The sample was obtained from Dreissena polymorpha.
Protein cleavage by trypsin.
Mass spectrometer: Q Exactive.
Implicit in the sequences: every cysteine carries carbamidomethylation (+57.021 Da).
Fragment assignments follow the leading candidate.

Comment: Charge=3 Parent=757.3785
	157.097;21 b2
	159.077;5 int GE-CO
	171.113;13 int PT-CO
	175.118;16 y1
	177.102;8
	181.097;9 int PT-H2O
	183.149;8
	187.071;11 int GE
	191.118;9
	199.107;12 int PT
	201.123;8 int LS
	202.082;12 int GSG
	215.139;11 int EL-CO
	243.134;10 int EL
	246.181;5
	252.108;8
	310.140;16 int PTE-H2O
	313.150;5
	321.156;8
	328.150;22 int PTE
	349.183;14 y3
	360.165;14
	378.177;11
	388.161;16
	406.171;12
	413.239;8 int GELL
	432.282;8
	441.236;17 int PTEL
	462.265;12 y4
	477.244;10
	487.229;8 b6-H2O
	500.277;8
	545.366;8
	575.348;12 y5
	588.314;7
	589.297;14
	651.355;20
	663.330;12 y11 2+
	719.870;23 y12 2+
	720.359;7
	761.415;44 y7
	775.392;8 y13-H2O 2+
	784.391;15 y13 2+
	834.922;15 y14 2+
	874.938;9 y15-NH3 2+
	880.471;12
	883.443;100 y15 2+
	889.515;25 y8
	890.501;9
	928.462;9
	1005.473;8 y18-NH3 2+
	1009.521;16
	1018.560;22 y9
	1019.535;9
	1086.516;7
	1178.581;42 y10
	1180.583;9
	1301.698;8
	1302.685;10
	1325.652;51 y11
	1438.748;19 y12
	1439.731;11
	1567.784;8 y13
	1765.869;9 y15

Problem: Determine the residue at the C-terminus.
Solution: R, that is, arginine.

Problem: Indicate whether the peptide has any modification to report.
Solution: No reportable modification.

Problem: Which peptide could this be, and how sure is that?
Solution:
1) VGSGGFPTELFCEKGELLSSR: confident, 99%

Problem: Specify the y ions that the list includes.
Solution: y1, y3, y4, y5, y7, y8, y9, y10, y11, y12, y13, y14 and y15.